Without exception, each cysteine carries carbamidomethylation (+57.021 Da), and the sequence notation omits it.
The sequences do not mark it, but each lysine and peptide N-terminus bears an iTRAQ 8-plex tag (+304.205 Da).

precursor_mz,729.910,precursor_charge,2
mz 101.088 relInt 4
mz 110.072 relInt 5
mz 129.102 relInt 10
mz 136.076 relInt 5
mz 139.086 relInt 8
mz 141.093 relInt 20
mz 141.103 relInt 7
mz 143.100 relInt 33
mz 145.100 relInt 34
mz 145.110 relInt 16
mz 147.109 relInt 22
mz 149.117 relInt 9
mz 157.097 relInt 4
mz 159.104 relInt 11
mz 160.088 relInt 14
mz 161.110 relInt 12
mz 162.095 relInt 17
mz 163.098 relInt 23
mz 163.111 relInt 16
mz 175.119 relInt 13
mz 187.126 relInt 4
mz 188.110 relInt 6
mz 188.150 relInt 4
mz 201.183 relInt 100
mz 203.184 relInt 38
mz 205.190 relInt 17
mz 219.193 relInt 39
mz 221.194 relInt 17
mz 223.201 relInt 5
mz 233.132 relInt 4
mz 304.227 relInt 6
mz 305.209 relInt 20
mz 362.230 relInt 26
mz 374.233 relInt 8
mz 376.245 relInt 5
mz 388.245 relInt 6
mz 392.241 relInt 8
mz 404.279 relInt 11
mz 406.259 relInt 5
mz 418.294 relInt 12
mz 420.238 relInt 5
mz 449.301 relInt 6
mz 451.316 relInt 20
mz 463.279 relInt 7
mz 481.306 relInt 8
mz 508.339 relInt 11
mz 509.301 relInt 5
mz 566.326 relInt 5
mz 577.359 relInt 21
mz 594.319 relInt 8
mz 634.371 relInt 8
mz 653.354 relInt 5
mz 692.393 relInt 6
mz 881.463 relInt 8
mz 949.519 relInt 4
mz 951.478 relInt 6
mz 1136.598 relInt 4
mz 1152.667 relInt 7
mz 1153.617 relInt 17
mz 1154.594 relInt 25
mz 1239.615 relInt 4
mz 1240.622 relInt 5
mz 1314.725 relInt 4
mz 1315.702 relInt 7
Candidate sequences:
1. TGMLEDGK: 70%
2. anything else: 30%
Annotation:
y1	451.316
y2	508.339
b1	406.259
b2	463.279
b3	594.319
b6	951.478
a3	566.326
intact tag	305.209

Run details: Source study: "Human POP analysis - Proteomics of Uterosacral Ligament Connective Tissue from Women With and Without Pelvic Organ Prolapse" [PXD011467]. Organism: Homo sapiens. Experimental condition: material: uterosacral ligament connective tissue. Enzyme used for proteolysis: trypsin. Spectrometer: Q Exactive.